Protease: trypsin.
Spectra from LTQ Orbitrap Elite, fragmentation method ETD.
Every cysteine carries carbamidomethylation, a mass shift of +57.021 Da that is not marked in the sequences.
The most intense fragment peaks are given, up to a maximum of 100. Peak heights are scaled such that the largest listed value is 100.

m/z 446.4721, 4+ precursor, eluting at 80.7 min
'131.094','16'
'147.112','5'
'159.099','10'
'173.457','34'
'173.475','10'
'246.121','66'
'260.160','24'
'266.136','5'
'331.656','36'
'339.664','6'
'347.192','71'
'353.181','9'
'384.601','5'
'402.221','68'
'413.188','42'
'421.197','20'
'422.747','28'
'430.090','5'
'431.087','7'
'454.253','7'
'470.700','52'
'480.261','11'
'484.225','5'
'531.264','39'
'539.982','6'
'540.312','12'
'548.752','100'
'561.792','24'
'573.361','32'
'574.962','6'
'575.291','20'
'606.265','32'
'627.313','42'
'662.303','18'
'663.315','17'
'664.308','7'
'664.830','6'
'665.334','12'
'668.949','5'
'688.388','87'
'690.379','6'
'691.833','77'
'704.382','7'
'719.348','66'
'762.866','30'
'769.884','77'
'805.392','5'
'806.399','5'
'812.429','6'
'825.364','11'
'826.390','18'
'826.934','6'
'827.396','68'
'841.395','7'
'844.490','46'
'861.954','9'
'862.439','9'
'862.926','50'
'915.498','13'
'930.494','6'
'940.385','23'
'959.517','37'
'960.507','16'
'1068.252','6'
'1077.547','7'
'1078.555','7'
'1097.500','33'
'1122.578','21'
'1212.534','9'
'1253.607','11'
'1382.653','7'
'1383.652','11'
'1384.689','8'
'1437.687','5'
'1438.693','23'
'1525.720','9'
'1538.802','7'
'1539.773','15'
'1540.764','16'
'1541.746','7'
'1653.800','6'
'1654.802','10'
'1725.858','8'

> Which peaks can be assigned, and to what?
y(1): 147.112
z(1): 131.094
z(2): 246.121
z(3): 402.221
z(4): 531.264
z(4)++: 266.136
z(5): 662.303
z(5)++: 331.656
z(6): 825.364
z(6)++: 413.188
z(7): 940.385
z(7)++: 470.700
z(8)++: 548.752
z(9)++: 606.265
z(11): 1437.687
z(11)++: 719.348
z(12)++: 762.866
c(2): 260.160
c(3): 347.192
c(5): 573.361
c(6): 688.388
c(7): 844.490
c(7)++: 422.747
c(8): 959.517
c(8)++: 480.261
c(9): 1122.578
c(9)++: 561.792
c(10): 1253.607
c(10)++: 627.313
c(11): 1382.653
c(11)++: 691.833
c(12)++: 769.884
c(13): 1653.800
c(13)++: 827.396
z(5)+H: 663.315
z(8)+H: 1097.500
z(9)+H: 1212.534
z(11)+H: 1438.693
z(12)+H: 1525.720
c(11) iso1: 1383.652
c(13) iso1: 1654.802

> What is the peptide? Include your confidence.
IESLIDRDYMERDK (confidence 0.99)

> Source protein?
Cullin-4A (Cul4a, Q3TCH7), residues 736 to 749; the same sequence is also encoded elsewhere (other genes: 1).

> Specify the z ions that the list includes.
z1, z2, z3, z4, z5, z6, z7, z8, z9, z11 and z12.

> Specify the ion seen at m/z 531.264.
The ion z(4) accounts for m/z 531.264: the last 4 residues (ERDK), charge 1+.

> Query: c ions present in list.
c2, c3, c5, c6, c7, c8, c9, c10, c11, c12 and c13.